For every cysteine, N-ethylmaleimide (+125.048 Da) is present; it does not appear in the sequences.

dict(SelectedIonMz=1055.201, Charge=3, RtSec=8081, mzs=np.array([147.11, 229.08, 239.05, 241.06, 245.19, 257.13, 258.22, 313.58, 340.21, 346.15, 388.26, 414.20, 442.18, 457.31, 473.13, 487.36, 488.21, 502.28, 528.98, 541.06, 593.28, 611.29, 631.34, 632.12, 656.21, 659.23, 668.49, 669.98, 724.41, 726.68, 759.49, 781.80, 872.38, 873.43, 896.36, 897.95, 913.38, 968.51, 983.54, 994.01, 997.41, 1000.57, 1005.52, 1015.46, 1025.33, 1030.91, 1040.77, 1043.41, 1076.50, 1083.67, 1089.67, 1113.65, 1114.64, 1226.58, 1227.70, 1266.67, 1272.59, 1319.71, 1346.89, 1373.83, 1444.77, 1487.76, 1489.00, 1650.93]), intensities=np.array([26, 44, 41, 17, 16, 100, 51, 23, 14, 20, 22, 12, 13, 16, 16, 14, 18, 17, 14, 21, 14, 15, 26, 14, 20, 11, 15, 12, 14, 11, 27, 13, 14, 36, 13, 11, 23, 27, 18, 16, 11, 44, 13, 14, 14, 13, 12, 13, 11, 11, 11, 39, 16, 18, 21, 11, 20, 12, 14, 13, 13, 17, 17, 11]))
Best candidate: [Acetyl]-TLMVDPSQEVQENYNFLLQLQEELLK - 85%
Molecular formula: C141H223N33O47S
Intensity explained: 44%
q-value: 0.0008
Organism: Homo sapiens
Precursor neutral mass: 3162.581 Da
Identified fragments: 147.11 is y1+, 229.08 is a2+, 239.05 is b2-H2O+, 257.13 is b2+, 388.26 is b3+, 487.36 is b4+, 502.28 is y4+, 631.34 is y5+, 759.49 is y6+, 872.38 is y7+, 896.36 is b15++ or b8-H2O+, 983.54 is y8-NH3+, 1000.57 is y8+, 1015.46 is a9+, 1043.41 is b9+, 1113.65 is y9+, 1114.64 is y9+ isotope, 1226.58 is y10+, 1373.83 is y11+, 1487.76 is y12+, 1650.93 is y13+

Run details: Species listed for the study: Homo sapiens and Mus musculus. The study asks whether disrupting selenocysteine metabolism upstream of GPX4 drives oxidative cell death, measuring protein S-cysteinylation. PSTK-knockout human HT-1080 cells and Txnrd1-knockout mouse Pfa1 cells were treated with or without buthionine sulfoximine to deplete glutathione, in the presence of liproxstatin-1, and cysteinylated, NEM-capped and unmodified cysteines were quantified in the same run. Recorded for this sample: extract: in-gel tryptic digest. For digestion, trypsin was used. Instrument: Orbitrap Fusion Lumos (fragmentation by HCD). The fragment scans are low resolution (about ±0.5 m/z).